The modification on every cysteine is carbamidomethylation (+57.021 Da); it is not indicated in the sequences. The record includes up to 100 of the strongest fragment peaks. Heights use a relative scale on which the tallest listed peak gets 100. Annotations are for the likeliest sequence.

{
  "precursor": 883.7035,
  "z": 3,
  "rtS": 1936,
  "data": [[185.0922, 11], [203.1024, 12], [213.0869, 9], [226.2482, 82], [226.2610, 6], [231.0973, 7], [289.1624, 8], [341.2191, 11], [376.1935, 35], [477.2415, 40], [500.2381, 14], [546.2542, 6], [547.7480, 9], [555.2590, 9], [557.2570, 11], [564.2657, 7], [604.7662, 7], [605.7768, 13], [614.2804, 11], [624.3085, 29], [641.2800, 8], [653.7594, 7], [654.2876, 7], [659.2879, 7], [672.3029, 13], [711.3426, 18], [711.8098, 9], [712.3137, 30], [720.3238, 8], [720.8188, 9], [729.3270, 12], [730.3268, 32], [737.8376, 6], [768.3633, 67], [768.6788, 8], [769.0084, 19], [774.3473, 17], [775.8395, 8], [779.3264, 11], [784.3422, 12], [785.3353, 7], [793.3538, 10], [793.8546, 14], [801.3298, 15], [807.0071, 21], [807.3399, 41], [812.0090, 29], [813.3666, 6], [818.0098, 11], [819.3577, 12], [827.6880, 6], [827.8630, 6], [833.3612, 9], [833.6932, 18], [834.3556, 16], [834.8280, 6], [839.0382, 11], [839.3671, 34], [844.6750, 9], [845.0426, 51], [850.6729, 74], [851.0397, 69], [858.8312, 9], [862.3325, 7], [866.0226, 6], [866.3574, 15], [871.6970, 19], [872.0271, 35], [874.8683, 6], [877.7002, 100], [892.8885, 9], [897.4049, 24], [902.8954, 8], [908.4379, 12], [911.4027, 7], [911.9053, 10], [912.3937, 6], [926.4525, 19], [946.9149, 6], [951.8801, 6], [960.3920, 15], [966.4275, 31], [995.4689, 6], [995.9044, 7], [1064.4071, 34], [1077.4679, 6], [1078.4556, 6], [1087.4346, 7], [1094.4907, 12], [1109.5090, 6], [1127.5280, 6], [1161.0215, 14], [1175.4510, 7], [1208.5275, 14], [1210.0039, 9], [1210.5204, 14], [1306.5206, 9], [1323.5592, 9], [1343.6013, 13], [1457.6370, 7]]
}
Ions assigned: 203.1024 [a(2)]; 213.0869 [b(2)-H2O]; 231.0973 [b(2)]; 289.1624 [y(2)]; 376.1935 [y(3)]; 477.2415 [y(4)]; 500.2381 [internal PGHHA]; 547.7480 [y(10)-H3PO4²⁺]; 555.2590 [b(11)-H2O²⁺]; 564.2657 [b(11)²⁺]; 604.7662 [y(11)-H3PO4²⁺]; 605.7768 [b(12)-H2O²⁺]; 614.2804 [internal PVSNTD]; 624.3085 [y(5)]; 641.2800 [b(6)-H2O]; 653.7594 [y(11)²⁺]; 659.2879 [b(6)]; 672.3029 [b(13)²⁺]; 711.3426 [y(6)]; 712.3137 [b(7)-H2O]; 720.3238 [b(14)-H2O²⁺]; 720.8188 [b(14)-NH3²⁺]; 729.3270 [b(14)²⁺]; 730.3268 [b(7)]; 768.3633 [y(7)]; 784.3422 [b(15)-H2O²⁺]; 793.3538 [b(15)²⁺]; 793.8546 [b(15)²⁺ isotope]; 807.0071 [y(22)³⁺]; 807.3399 [y(22)³⁺ isotope]; 827.8630 [b(16)-H3PO4²⁺]; 851.0397 [prec-H3PO4³⁺]; 862.3325 [y(15)²⁺]; 877.7002 [prec-H2O³⁺]; 897.4049 [y(8)]; 908.4379 [b(9)-H2O]; 911.4027 [y(17)-H3PO4²⁺]; 911.9053 [y(17)-H3PO4²⁺ isotope]; 926.4525 [b(9)]; 946.9149 [y(18)-H3PO4²⁺]; 951.8801 [y(17)-NH3²⁺]; 960.3920 [y(17)²⁺]; 966.4275 [y(9)-H3PO4]; 995.4689 [b(10)-H2O]; 995.9044 [y(18)²⁺]; 1064.4071 [y(9)]; 1094.4907 [y(10)-H3PO4]; 1109.5090 [b(11)-H2O]; 1127.5280 [b(11)]; 1161.0215 [y(22)-H3PO4²⁺]; 1175.4510 [y(10)-NH3]; 1208.5275 [y(11)-H3PO4]; 1210.0039 [y(22)²⁺]; 1306.5206 [y(11)]; 1323.5592 [y(12)-H3PO4]; 1343.6013 [b(13)]; 1457.6370 [b(14)]
Candidate sequences:
1. ETPGHHAPVSNTDNQS(ph)EGSFTSNR 0.99
Mods: phosphorylation on S16
Chemical formula: C104H158N35O45P
Error: -0.1 ppm
Share of listed intensity explained: 59%
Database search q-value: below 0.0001
Neutral mass: 2648.089 Da
Order not fixed by the main ion series: E1-T2, P3-H6, P8-V9, S10-N11, T12-D13, N23-R24

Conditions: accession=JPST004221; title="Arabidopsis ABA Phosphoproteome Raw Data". organism=Arabidopsis thaliana. Sample details: strain: Col-0; genotype: wild type; material: root; treatment: abscisic acid (ABA); dose: 50 µM; time: 0 min; extract: phosphopeptide enrichment (HAMMOC). Digest: trypsin. Recorded with HCD fragmentation (instrument: Q Exactive).